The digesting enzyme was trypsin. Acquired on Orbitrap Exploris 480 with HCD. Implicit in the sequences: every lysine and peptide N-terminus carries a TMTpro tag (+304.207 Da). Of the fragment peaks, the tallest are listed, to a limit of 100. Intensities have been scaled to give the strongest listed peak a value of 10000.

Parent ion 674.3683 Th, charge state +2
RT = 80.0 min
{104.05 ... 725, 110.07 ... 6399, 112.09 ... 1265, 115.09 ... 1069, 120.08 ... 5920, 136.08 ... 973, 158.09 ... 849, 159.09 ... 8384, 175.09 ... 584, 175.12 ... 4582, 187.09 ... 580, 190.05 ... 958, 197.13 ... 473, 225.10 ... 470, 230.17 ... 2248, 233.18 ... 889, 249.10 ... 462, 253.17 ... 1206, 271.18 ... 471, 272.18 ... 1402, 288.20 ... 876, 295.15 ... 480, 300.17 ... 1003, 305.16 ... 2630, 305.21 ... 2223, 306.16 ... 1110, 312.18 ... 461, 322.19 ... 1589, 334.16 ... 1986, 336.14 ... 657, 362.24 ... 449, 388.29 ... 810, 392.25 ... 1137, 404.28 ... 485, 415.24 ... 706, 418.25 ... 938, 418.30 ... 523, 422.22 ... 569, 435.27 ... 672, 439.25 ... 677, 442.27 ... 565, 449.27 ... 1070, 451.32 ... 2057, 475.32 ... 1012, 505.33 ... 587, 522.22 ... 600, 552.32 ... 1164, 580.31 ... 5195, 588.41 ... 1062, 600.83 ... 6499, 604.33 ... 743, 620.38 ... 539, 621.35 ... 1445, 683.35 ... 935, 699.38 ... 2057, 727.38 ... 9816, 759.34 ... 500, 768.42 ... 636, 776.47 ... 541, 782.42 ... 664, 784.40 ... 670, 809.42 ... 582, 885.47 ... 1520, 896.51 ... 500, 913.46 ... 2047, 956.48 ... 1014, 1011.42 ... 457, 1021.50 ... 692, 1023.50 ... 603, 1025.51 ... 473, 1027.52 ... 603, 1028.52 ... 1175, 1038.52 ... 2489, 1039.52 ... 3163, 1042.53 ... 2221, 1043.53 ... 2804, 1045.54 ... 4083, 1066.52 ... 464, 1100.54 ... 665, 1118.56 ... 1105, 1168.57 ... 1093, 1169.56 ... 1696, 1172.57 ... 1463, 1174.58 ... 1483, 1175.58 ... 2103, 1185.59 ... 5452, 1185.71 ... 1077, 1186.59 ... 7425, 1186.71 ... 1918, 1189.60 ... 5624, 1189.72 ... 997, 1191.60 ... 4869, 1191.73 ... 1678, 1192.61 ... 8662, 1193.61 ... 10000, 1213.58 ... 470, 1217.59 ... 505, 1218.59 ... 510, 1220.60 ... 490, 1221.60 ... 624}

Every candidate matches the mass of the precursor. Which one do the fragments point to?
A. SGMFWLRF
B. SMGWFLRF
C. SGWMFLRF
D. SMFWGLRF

Candidate A. In terms of matched b and y ions, the counts are 10 for A, 7 for B, 6 for C and 5 for D.

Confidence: secure
Fragment matches: 104.05 (imm(M)), 112.09 (imm(R-NH3)), 120.08 (imm(F)), 159.09 (imm(W)), 305.16 (y2-NH3+), 305.21 (tag ion), 322.19 (y2+), 336.14 (internal GMF), 392.25 (b1+), 418.25 (y3-NH3+), 435.27 (y3+), 449.27 (b2+), 522.22 (internal GMFW), 552.32 (a3+), 580.31 (b3+), 604.33 (y4-NH3+), 621.35 (y4+), 699.38 (a4+), 727.38 (b4+), 768.42 (y5+), 885.47 (a5+), 913.46 (b5+), 956.48 (y7+)